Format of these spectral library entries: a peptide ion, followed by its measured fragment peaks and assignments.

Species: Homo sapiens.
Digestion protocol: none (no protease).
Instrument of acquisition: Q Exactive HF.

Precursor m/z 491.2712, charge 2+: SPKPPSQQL
129.1025/10000,
70.0658/9648 [imm P],
84.0814/7080 [imm K-NH3],
86.0970/3674 [imm L/I],
101.0714/3008 [imm Q],
157.0973/2656 [a2],
722.3803/2505 [b7],
243.1340/2212 [y2-NH3],
72.0815/2183,
84.0450/2157 [imm Q-NH3],
242.1502/1991 [y2-H2O],
669.3557/1869 [y6],
226.1549/1619 [int. PK],
185.0923/1582 [b2],
704.3707/1282 [b7-H2O],
110.0717/1260,
313.1870/1198 [b3],
83.7050/1180,
130.7891/1115,
132.1022/1083 [y1],
120.0812/1044,
576.3126/999 [b6-H2O],
260.1606/838 [y2],
410.2025/827 [int. PPSQ],
136.0759/825,
251.0889/815,
594.3234/807 [b6],
361.6962/740 [b7++],
141.1022/701,
130.7954/682,
370.2087/634 [y3-H2O],
83.6975/605,
130.8017/583,
83.7109/544,
83.6910/517,
797.4449/502 [y7],
295.1763/500 [b3-H2O],
354.1655/497,
657.3981/482,
130.7738/467
How sure: very high, 99%

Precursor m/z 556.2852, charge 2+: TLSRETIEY
182.0817/10000 [y1],
187.1446/8843 [a2],
930.4905/8096 [b8],
293.1137/7744 [y2-H2O],
86.0972/7632 [imm L/I],
801.4478/6895 [b7],
688.3635/5830 [b6],
136.0761/5586 [imm Y],
897.4315/5542 [y7],
773.4534/5454 [a7],
165.0551/4580,
247.1083/3328,
102.0556/3179 [imm E],
716.3582/2922,
129.1027/2612,
902.4957/2581 [a8],
757.4213/2056,
84.0815/1909,
84.0451/1849 [imm E-H2O],
215.1395/1754 [b2],
670.3551/1293 [b6-H2O],
239.1550/1151,
83.7053/1105,
729.4277/1090,
130.7876/1022,
587.3168/934 [b5],
101.0716/834,
660.3702/817 [a6],
110.0719/712,
644.3379/705,
538.3217/657,
123.0809/655,
1113.3112/614,
100.1127/609,
199.1811/593,
243.1343/588 [int. IE],
559.3212/580 [a5],
783.4386/530 [b7-H2O],
130.7971/529,
879.4231/480 [y7-H2O]
How sure: very high, 99%

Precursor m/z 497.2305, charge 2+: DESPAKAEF
662.3523/10000 [y6],
217.0826/7544 [a2],
245.0774/7178 [b2],
166.0868/5439 [y1],
120.0813/5391 [imm F],
615.3239/4546,
70.0660/3362 [imm P],
130.7519/3284,
749.3862/2830 [y7],
129.1028/2712,
587.3252/2607,
136.0763/2544,
203.1030/2365,
762.3947/2365,
86.0972/2267,
83.6805/1947,
223.1086/1801,
231.0983/1733,
181.0612/1661,
297.1929/1649 [int. PAK],
84.0815/1569 [imm K-NH3],
565.2991/1532 [y5],
272.1611/1516,
182.0819/1490,
102.0555/1415 [imm E],
584.3049/1414,
173.0927/1311 [int. AE-CO],
380.1829/1261,
332.1090/1236 [b3],
455.2617/1124,
199.1084/1091,
478.8237/1075,
199.0721/1051,
83.6880/1027,
362.1704/984,
201.0875/972 [int. AE],
88.0401/968 [a1],
84.0451/963 [imm E-H2O],
391.9249/955,
494.2623/939 [y4]
How sure: very high, 99%

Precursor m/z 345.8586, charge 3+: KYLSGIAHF
86.0971/10000 [imm L/I],
209.1036/3953 [int. AH],
84.0814/3425 [imm K-NH3],
374.1821/3005 [y3],
311.1489/2015,
219.1355/2001,
130.7838/1665,
303.1454/1476 [y2],
129.1026/1471,
283.1543/1256,
549.3047/1241 [b5],
83.7024/1052,
474.2713/997 [b4-H2O],
181.1085/907 [int. AH-CO],
544.2881/824 [y5],
208.9039/818,
293.1389/811,
329.1593/811,
83.7086/789,
405.2484/720 [b3],
143.1184/710,
130.7722/675,
169.0862/673,
88.0764/671,
265.1435/654,
311.1127/638,
130.7989/629,
192.0770/611,
120.0815/556 [imm F],
387.2396/549 [b3-H2O],
339.1454/533,
523.1531/528,
292.1650/514 [b2],
83.6965/467,
531.2937/460 [b5-H2O],
698.5449/420,
356.1737/406 [y3-H2O],
508.4613/371,
74.0971/359,
166.0606/359
How sure: very high, 99%